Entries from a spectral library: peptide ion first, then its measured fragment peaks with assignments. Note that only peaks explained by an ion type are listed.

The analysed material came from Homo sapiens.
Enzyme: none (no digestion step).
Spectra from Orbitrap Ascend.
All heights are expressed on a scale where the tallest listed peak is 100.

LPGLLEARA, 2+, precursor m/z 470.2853
    (183.149, 7) a2
    (211.144, 4) b2
    (240.171, 5) a3
    (268.166, 8) b3
    (317.194, 11) y3
    (353.255, 3) a4
    (381.249, 2) b4
    (404.741, 2) y8-H2O 2+
    (446.236, 12) y4
    (559.321, 23) y5
    (672.402, 10) y6
    (729.426, 53) y7
    (826.481, 100) y8
    (939.568, 16) p
Probability: 99%

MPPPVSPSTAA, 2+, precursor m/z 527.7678
    (145.097, 4) internal-TA-CO
    (161.092, 17) y2
    (173.092, 5) internal-TA
    (201.106, 10) a2
    (229.101, 6) b2
    (294.182, 3) internal-PPV
    (326.154, 6) b3
    (357.176, 2) internal-PSTA
    (381.212, 7) internal-PPVS
    (391.235, 14) internal-PPPV
    (446.224, 4) y5
    (468.245, 4) internal-PVSPS
    (478.265, 7) internal-PPPVS
    (522.273, 14) b5
    (533.260, 2) y6
    (591.296, 26) b6-H2O
    (609.307, 36) b6
    (775.380, 22) b8-H2O
    (793.391, 11) b8
    (826.431, 5) y9
    (866.447, 4) a9
    (876.429, 100) b9-H2O
    (894.439, 41) b9
    (947.461, 2) b10-H2O
    (965.479, 9) b10
Probability: 95%

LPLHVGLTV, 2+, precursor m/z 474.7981
    (110.072, 39) imm(H)
    (118.086, 35) y1
    (183.149, 32) a2
    (201.124, 25) y2-H2O
    (211.144, 29) b2
    (219.134, 91) y2
    (348.203, 45) internal-PLH
    (407.242, 14) internal-LHVG
    (418.256, 25) y8 2+
    (447.271, 26) internal-PLHV
    (461.287, 41) b4
    (504.294, 34) internal-PLHVG
    (560.357, 26) b5
    (617.380, 86) b6
    (625.366, 18) y6
    (702.468, 32) a7
    (730.462, 100) b7
    (738.453, 20) y7
    (813.500, 38) b8-H2O
    (817.493, 42) y8-H2O
    (831.511, 27) b8
    (835.502, 98) y8
Probability: 95%

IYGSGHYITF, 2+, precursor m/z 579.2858
    (120.081, 89) imm(F)
    (136.076, 100) imm(Y)
    (166.086, 66) y1
    (249.160, 68) a2
    (267.135, 23) y2
    (277.154, 14) b2
    (339.141, 7) internal-GSGH
    (587.293, 10) a6
    (615.288, 40) b6
    (750.358, 11) a7
    (778.353, 36) b7
    (881.413, 59) y8
    (891.435, 20) b8
    (974.478, 7) b9-H2O
    (992.480, 14) b9
    (1044.482, 44) y9
Probability: 99%